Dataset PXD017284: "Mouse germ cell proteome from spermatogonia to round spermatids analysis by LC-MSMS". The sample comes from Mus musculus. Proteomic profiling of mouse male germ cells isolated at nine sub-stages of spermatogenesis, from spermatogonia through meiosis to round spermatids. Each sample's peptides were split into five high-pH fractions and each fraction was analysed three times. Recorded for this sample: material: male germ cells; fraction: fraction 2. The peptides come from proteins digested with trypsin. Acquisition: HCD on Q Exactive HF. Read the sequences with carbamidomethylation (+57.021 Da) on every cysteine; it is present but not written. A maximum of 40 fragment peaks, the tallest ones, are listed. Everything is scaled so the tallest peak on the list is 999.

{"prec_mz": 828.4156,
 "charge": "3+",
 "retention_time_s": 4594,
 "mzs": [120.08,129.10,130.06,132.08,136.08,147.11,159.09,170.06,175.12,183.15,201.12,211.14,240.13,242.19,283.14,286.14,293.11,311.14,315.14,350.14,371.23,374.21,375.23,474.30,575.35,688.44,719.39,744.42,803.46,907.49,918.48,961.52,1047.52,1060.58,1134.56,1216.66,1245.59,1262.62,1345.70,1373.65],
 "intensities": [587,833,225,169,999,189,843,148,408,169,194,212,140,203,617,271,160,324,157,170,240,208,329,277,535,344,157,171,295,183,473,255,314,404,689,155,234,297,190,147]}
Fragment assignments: immonium Y at 136.08; immonium W at 159.09; y10 at 1134.56; y5 at 575.35; y8 at 918.48; y1 at 175.12; y6 at 688.44; y3 at 375.23; y9 at 1047.52; y11 at 1262.62; y7 at 803.46; y4 at 474.30; b3 at 371.23; y11-NH3 at 1245.59; internal-PL at 211.14; internal-PLY at 374.21; b2 at 242.19; internal-TV at 201.12; b7 at 907.49; b6 at 744.42; internal-PL-CO at 183.15; internal-WQ at 315.14; y12-NH3 at 1373.65
Candidate peptides:
- IKEPLYYWQQSEDDLTVTVR [0.99]
Bond coverage: 14 of 19 | From protein: NudC domain-containing protein 1 (Nudcd1, A0A2K6EDK3) | Residues: 271-290 | Protein's organism: Mus musculus | Measured neutral mass: 2482.225 Da